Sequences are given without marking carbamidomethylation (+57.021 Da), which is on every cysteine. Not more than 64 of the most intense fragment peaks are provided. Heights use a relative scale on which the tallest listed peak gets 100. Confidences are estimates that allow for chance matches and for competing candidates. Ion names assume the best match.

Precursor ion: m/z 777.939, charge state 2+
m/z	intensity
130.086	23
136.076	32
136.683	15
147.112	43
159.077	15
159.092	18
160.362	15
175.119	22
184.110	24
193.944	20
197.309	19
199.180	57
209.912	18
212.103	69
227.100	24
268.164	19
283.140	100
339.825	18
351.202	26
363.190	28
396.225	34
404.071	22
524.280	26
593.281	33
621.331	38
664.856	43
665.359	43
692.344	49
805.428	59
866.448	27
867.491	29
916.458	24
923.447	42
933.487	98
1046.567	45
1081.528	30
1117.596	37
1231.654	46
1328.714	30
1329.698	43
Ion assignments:
147.112,y1
363.190,y3
593.281,y5
692.344,y6
805.428,y7
933.487,y8
1046.567,y9
1117.596,y10
1231.654,y11
1328.714,y12
664.856,y12++
130.086,y1-NH3
916.458,y8-NH3
199.180,a2
184.110,PN-CO internal
212.103,PN internal
283.140,PNA internal
396.225,IPNA internal
524.280,PNAIQ internal
665.359,y12++ M+1
Candidate: LIPNAIQIVTESEK (confidence 0.99)
PTMs: none
Molecular formula: C69H119N17O23
Intensity explained: 65%
Bond coverage: 10 of 13
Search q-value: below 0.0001
Precursor neutral mass: 1553.863 Da

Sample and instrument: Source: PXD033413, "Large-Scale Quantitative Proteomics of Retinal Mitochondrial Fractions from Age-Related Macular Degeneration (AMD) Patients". Organism: Homo sapiens. Recorded for this sample: material: retinal pigment epithelium, organelle-enriched fraction; clinical group: no AMD (Minnesota Grading System stage 1). Proteins were digested with trypsin. Acquisition instrument: Orbitrap Fusion Lumos.